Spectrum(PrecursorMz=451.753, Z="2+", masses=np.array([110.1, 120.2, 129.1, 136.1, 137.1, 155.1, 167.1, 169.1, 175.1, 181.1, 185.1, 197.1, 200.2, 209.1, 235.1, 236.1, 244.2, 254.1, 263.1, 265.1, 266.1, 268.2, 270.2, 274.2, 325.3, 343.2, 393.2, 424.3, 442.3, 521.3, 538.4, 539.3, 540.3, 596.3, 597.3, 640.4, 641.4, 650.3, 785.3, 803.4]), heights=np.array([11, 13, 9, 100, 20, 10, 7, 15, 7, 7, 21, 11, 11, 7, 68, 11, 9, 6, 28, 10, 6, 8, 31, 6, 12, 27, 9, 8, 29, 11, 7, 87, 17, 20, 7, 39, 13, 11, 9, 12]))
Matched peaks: imm. Y (136.1), y1-H2O (167.1), y1 (185.1), a2 (235.1), y2-H2O (254.1), b2 (263.1), y5(2+) (270.2), y3-H2O (325.3), y3 (343.2), y4-H2O (424.3), y4 (442.3), y5-H2O (521.3), y5 (539.3), y5+i (540.3), y6 (640.4), y6+i (641.4), y7 (803.4)
Assignment: VYTPVASR[Label:13C(6)15N(4)] - high, 99%
Mods: a heavy SILAC label on R8 | Monoisotopic mass: 901.4897 Da | Protein match: E3 ubiquitin-protein ligase RAD18 (RAD18, Q9NS91) | Position in protein: 116-123 | Organism: Homo sapiens

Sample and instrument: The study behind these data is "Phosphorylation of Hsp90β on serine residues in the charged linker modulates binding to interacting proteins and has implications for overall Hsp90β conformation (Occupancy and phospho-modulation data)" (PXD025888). The specimen is from Homo sapiens. Instrument used: Orbitrap Fusion. Fragment m/z values are accurate only to about 0.5.